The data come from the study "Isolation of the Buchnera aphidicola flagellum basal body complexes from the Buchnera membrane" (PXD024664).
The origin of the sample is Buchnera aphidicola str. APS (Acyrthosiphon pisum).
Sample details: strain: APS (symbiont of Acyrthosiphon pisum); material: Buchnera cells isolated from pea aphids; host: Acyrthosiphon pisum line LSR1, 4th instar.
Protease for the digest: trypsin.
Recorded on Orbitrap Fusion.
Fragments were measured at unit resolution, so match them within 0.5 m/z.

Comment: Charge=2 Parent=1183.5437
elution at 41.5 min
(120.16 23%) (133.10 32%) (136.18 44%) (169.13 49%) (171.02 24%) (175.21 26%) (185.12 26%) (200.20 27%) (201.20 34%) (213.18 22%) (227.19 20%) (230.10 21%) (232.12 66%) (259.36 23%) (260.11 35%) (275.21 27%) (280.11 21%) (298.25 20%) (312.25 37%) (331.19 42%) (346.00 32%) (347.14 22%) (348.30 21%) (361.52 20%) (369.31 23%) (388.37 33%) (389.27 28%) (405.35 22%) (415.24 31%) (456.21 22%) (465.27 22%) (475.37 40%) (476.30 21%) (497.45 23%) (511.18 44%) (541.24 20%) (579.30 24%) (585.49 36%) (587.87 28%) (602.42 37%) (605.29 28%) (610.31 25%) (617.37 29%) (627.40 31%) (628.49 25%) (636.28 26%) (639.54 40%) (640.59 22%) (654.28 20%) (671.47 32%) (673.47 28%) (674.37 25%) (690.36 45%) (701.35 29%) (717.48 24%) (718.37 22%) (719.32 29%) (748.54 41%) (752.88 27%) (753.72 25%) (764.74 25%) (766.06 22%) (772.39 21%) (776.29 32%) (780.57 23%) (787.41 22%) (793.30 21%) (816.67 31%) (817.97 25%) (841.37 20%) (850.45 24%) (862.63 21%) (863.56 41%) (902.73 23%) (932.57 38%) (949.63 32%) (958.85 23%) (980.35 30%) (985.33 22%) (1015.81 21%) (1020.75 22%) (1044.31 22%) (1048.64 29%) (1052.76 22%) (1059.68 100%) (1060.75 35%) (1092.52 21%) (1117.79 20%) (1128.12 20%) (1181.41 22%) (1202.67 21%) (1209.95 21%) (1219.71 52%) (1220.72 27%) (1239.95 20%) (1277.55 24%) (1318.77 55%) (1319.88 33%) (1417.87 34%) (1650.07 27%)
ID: C[Carbamidomethyl]VAC[Carbamidomethyl]NLC[Carbamidomethyl]AVVC[Carbamidomethyl]PVDC[Carbamidomethyl]ISLQK (confidence 99%)
Chemical formula: C96H164N28O31S5
Monoisotopic mass: 2365.0721 Da
Matched intensity: 31%
Backbone bonds with an ion: 13 of 19
Labelled peaks: 133.10: a1, 232.12: a2, 260.11: b2, 275.21: y2, 331.19: b3, 388.37: y3, 475.37: y4, 605.29: b5, 610.31: y10^2, 701.35: b6-NH3, 718.37: b6, 748.54: y6, 850.45: a7, 863.56: y7, 949.63: b8, 1048.64: b9, 1059.68: y9, 1060.75: y9 13C, 1202.67: y10-NH3, 1219.71: y10, 1220.72: y10 13C, 1318.77: y11, 1319.88: y11 13C, 1417.87: y12